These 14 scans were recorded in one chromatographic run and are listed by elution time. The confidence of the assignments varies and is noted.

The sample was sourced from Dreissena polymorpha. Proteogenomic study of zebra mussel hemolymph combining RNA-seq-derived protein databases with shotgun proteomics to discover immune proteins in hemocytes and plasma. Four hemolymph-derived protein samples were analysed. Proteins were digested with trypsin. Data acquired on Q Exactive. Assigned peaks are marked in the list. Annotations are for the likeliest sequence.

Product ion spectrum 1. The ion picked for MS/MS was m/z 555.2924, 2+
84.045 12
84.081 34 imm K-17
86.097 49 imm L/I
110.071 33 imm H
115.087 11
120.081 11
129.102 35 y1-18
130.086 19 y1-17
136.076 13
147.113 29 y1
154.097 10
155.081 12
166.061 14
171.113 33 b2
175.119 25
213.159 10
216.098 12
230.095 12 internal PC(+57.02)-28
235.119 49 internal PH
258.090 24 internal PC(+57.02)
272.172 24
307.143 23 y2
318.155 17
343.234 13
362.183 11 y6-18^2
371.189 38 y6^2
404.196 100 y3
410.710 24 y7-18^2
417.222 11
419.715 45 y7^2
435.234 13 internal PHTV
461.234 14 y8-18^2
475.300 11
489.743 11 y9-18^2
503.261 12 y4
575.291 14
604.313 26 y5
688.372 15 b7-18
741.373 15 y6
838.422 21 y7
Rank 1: IGTPHTVPC(+57.02)K (99%)
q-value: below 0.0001
Order not shown by the fragments: I1-G2

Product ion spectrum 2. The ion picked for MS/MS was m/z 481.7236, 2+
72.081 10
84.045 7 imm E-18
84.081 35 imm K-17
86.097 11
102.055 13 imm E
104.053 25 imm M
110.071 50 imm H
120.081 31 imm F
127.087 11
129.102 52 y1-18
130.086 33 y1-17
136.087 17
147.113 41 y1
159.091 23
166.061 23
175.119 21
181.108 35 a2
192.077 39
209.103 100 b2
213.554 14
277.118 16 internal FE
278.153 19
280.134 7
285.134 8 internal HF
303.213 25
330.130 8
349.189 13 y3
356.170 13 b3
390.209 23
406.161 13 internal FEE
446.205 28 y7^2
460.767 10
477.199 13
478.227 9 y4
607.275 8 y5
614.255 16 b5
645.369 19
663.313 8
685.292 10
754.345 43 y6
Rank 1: AHFEEMAK (70%)

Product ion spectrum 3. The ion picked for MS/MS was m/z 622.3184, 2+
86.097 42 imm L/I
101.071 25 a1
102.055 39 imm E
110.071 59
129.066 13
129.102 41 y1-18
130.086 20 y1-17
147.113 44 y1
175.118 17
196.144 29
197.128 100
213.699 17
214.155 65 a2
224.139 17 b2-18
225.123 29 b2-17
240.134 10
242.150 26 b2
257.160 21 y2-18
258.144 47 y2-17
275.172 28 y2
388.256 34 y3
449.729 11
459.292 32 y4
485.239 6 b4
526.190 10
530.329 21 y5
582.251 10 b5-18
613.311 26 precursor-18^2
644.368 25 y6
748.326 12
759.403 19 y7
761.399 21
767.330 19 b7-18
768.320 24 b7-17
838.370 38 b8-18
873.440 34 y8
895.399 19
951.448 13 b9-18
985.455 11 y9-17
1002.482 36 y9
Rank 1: QLENDNAALQK (99%)
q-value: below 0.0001
From protein: Paramyosin (DPMN_112278, A0A9D4QQI0)
Order not shown by the fragments: Q1-L2

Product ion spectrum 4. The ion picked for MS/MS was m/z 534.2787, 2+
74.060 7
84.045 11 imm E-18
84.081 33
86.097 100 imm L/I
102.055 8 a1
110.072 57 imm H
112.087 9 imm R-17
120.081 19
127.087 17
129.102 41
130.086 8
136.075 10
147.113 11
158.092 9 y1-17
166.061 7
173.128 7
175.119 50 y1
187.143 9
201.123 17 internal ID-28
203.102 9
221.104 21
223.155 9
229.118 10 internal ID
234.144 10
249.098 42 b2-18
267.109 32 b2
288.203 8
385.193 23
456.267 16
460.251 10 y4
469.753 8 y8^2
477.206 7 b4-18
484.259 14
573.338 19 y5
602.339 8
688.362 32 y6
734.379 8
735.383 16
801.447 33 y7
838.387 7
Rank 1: EHIDLVADR (99%)
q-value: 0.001
From protein: Tubulin alpha chain (DPMN_057971, A0A9D4HCW2)
Order not shown by the fragments: V6-D8

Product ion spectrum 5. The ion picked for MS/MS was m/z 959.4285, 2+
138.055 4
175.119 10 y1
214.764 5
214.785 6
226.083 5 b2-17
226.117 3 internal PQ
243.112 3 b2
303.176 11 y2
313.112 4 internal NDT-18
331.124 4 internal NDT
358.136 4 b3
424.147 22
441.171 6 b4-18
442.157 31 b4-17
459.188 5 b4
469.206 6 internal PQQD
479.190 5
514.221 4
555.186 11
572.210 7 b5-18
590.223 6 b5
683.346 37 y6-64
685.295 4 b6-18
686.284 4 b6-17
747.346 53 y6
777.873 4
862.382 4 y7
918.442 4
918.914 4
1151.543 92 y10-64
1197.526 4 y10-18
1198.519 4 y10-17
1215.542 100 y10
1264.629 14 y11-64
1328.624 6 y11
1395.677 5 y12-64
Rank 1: QNDTMLPQQDPM(+15.99)AEQR (99%)
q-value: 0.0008
From protein: PLAT domain-containing protein (DPMN_159607, A0A9D4EJC6)
Order not shown by the fragments: Q1-N2, P7-Q9, P11-E14

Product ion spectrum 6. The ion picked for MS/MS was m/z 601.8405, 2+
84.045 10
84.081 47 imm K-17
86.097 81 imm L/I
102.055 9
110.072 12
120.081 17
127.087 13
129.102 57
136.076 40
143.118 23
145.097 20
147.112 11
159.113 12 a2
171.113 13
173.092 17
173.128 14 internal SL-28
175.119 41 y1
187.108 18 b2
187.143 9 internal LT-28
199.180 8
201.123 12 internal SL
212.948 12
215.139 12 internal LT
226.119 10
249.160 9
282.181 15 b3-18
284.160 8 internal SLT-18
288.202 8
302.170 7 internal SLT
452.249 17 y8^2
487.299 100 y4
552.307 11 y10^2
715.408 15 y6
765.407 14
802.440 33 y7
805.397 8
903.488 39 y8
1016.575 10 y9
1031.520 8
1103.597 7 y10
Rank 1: VSLTSLDPSKR (99%)
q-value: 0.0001
From protein: Coronin (DPMN_056136, A0A9D4CR63)
Order not shown by the fragments: L6-D7, P8-K10

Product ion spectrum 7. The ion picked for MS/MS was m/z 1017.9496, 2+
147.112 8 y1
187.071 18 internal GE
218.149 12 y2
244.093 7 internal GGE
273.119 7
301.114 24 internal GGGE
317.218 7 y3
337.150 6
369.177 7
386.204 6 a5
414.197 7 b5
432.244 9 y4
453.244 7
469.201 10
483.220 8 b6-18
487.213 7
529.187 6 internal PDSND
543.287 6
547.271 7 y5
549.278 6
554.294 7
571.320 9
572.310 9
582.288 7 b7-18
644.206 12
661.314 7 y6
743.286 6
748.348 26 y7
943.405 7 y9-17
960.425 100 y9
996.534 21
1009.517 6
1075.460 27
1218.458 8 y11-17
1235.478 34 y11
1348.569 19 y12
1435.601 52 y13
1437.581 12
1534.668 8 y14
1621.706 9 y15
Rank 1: IGGGESVSLC(+57.02)DPDSNDDVAK (99%)
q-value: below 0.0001
From protein: Staphylococcal nuclease domain-containing protein 1 (DPMN_051193, A0A9D4CJC2)
Order not shown by the fragments: I1-E5, C10-D11, P12-D13

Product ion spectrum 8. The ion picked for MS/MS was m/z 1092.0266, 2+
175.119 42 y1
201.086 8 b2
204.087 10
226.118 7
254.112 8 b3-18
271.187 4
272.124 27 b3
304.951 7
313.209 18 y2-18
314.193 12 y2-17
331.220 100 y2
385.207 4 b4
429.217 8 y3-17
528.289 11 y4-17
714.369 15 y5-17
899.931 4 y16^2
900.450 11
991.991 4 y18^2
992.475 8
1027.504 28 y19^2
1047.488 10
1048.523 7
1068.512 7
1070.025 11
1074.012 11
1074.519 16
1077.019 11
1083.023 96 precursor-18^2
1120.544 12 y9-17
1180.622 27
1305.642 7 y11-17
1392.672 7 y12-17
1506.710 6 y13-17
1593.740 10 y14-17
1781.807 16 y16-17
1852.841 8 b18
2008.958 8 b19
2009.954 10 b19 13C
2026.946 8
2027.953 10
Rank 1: EAAISTSNSGQGYSVWVDRR (90%)
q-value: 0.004
From protein: Glucosylceramidase (DPMN_085471, A0A9D4BLY6)
Order not shown by the fragments: S5-D18

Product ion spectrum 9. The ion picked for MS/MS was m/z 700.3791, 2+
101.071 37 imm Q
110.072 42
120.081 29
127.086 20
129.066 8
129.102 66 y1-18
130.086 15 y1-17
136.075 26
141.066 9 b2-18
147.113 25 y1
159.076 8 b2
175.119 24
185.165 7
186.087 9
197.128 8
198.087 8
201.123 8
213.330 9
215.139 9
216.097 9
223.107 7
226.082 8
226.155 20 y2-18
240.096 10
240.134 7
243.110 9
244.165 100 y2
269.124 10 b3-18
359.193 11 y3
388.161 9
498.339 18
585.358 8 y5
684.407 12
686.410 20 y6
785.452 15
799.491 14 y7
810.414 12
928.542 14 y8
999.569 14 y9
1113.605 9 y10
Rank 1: ASQNAEITLLDPK (90%)
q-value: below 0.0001
From protein: Inverted formin-2 (DPMN_113086, A0A9D4QQH9)
Order not shown by the fragments: A1-S2

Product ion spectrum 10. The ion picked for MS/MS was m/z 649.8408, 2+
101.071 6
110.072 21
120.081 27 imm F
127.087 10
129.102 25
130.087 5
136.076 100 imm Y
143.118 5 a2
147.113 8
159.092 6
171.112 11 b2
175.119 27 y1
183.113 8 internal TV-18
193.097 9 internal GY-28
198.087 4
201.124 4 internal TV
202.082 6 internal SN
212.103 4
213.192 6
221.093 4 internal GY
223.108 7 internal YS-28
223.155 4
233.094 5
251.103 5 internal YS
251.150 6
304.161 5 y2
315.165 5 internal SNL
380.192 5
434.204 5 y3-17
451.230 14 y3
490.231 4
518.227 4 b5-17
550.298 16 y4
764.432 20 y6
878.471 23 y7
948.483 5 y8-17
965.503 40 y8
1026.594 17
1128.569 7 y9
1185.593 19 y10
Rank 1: LGYSNLTVFER (99%)
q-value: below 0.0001
From protein: Dihydropyrimidine dehydrogenase [NADP(+)] (DPMN_064055, A0A9D4CCY5)
Order not shown by the fragments: L6-T7

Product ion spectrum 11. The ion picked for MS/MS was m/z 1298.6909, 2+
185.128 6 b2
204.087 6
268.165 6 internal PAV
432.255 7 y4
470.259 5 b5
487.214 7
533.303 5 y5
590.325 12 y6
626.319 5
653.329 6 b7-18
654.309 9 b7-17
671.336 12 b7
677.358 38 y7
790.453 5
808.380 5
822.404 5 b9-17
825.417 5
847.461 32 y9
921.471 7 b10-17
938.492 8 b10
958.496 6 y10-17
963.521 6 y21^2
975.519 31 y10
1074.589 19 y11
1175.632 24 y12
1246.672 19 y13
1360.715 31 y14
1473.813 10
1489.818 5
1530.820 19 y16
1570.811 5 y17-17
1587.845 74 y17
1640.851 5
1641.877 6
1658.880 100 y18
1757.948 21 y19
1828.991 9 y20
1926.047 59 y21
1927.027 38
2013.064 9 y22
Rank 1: LALGDNSPAVAGGLNATVQGISGTGSLR (99%)
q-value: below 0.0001
From protein: Aspartate aminotransferase (DPMN_173417, A0A9D4E5F0)
Order not shown by the fragments: L1-A2, L3-D5, G13-L14, G20-I21, G25-R28

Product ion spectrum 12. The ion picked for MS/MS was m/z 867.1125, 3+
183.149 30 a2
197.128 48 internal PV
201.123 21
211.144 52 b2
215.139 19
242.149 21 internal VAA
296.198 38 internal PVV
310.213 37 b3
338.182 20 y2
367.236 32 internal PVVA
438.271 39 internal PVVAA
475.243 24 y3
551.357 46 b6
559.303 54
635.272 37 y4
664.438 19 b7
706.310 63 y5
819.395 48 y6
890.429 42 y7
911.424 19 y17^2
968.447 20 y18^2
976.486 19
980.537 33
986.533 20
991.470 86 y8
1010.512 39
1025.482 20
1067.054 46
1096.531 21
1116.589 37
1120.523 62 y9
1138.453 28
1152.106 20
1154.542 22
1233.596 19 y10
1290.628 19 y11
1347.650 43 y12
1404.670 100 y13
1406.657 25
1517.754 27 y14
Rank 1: IPVVAAINGSC(+57.02)LGGGLETALAC(+57.02)HYR (99%)
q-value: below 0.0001
Order not shown by the fragments: I1-P2, V4-A6, G9-C11, Y24-R25

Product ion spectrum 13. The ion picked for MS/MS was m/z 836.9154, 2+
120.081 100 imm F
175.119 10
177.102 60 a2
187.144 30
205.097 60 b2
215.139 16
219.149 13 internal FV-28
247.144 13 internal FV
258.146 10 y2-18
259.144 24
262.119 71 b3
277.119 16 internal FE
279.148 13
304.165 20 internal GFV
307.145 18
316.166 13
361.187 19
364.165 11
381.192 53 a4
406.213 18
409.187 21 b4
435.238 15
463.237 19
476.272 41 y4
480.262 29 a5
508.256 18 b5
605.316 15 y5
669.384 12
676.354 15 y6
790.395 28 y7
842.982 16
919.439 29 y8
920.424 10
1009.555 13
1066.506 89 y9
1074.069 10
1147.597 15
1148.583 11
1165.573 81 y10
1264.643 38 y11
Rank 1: GFGFVVFENAESLEK (99%)
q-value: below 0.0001
From protein: RRM domain-containing protein (DPMN_181670, A0A9D4DFQ5)
Order not shown by the fragments: G1-F2, S12-K15

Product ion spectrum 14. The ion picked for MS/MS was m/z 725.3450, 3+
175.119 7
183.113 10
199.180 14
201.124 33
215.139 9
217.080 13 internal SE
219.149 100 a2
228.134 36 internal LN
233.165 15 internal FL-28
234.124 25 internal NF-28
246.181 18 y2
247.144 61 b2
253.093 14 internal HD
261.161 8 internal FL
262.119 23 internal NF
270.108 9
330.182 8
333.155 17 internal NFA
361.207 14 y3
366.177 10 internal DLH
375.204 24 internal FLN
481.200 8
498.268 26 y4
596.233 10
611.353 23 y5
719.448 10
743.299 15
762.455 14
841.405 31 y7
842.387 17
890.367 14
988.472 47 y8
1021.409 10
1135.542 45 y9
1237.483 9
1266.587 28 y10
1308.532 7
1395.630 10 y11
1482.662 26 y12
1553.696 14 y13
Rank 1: VFLNFASEMFFDDLHDVK (99%)
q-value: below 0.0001
From protein: Coactosin-like protein (DPMN_170267, A0A9D4DYX7)
Order not shown by the fragments: V1-F2, L3-F5, V17-K18